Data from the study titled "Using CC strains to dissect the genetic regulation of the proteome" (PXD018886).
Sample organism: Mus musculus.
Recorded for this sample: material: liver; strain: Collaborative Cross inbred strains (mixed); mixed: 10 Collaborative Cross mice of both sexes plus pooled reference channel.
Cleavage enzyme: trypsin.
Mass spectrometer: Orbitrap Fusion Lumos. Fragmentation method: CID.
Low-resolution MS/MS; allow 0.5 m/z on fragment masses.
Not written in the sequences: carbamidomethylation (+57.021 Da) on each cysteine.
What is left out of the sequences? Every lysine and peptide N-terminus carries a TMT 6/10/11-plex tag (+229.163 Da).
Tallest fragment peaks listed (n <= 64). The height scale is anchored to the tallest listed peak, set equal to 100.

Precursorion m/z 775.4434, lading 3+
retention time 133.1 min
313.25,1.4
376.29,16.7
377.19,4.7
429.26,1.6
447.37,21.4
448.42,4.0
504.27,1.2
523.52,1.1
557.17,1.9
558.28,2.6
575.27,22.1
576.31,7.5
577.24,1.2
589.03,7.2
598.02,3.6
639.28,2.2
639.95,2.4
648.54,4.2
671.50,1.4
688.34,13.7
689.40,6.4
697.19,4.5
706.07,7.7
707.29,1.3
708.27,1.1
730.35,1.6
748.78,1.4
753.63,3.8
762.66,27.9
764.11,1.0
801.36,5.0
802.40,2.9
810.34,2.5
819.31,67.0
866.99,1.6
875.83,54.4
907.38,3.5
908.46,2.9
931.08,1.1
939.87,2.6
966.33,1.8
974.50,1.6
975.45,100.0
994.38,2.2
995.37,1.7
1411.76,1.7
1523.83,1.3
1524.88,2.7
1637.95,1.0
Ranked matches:
- FNSESLSSLTDILIQAK, probability 99%
Calculated mass: 2323.3041 Da | Error: +1.8 ppm | Matched intensity: 87% | Bond coverage: 11 of 16
Assignments:
  376.29 y1+
  377.19 b1+
  447.37 y2+
  448.42 y2+ isotope
  558.28 y3-NH3+
  575.27 y3+
  576.31 y3+ isotope
  598.02 b9++
  639.28 b10-H2O++
  648.54 b10++
  688.34 y4+
  689.40 y4+ isotope
  706.07 b11++
  762.66 b12++
  801.36 y5+
  802.40 y5+ isotope
  819.31 b13++
  875.83 b14++
  907.38 b6+
  975.45 b16++
  994.38 b7+
  995.37 b7+ isotope